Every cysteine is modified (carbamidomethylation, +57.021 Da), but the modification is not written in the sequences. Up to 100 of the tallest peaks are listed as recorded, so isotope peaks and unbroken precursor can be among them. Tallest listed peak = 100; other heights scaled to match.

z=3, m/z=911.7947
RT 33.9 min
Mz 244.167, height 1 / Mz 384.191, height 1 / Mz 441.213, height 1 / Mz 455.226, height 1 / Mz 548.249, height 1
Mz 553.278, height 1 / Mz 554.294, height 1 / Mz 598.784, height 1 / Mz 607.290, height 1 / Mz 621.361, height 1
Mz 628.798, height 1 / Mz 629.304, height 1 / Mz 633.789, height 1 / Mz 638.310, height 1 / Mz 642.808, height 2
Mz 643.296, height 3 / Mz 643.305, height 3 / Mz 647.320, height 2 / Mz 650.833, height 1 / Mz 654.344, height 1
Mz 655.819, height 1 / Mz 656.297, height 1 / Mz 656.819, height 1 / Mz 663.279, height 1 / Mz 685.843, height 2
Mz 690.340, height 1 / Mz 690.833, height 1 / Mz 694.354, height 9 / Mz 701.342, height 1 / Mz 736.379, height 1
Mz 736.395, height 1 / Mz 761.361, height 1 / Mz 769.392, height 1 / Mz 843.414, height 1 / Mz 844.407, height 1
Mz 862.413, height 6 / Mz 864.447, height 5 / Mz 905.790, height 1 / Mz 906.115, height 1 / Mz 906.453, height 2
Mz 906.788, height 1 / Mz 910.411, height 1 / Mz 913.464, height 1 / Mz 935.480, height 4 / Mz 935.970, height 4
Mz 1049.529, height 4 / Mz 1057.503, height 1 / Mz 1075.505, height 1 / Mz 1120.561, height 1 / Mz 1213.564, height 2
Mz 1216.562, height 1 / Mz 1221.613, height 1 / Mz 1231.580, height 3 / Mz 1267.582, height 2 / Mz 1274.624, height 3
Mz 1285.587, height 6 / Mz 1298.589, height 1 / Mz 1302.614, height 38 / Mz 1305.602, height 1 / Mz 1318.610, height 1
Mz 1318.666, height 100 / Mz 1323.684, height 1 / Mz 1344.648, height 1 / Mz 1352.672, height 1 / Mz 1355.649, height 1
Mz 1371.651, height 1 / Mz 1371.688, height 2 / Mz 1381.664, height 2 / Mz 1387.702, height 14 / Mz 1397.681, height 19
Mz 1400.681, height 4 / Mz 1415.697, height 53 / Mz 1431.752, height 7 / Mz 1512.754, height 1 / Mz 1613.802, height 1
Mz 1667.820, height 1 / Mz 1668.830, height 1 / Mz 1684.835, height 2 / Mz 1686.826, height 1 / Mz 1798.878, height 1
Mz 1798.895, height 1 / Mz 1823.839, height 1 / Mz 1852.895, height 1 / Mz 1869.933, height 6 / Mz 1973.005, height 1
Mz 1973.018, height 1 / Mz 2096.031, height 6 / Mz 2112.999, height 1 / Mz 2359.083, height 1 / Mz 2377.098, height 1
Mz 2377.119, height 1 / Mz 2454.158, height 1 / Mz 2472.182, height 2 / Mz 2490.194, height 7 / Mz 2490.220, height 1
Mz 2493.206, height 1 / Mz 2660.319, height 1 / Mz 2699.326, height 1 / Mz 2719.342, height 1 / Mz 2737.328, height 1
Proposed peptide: AKTCSVNTPTGNAIPTANAGADYTIPK (confidence 0.90)
Share of listed intensity explained: 82% | Cleavages seen: 16 of 26 | Neutral mass: 2732.362 Da | Residues the ladder does not order: A1-S5, P9-N12, G20-A21, Y23-T24, P26-K27
Annotation:
- 244.167: y2
- 384.191: int(PTAN)
- 441.213: int(PTGNA)
- 455.226: int(PTANA)
- 548.249: b5
- 554.294: int(PTGNAI)
- 607.290: b12-H2O²⁺
- 621.361: y5
- 629.304: b6-H2O
- 642.808: b13-H2O²⁺
- 643.296: b13-NH3²⁺
- 647.320: b6
- 650.833: y13-H2O²⁺
- 736.395: y6
- 761.361: b7
- 844.407: b8-H2O
- 862.413: b8
- 864.447: y8
- 905.790: precursor-H2O³⁺
- 935.480: y9
- 1049.529: y10
- 1120.561: y11
- 1213.564: b12-H2O
- 1221.613: y12
- 1231.580: b12
- 1274.624: a13
- 1285.587: b13-NH3
- 1302.614: b13
- 1318.666: y13
- 1387.702: a14
- 1397.681: b14-H2O
- 1415.697: b14
- 1431.752: y14
- 1512.754: b15
- 1613.802: b16
- 1667.820: b17-NH3
- 1668.830: b17-NH3 isotope
- 1684.835: b17
- 1798.878: b18
- 1852.895: b19-NH3
- 1869.933: b19
- 1973.005: y20
- 2112.999: b22
- 2359.083: b24-H2O
- 2377.119: b24
- 2472.182: b25-H2O
- 2490.194: b25

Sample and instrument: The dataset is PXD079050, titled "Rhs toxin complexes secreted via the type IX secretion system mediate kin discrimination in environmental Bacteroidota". This sample is of Chryseobacterium nematophagum origin. Enzymatic digestion was performed using trypsin. The spectra were recorded on timsTOF HT.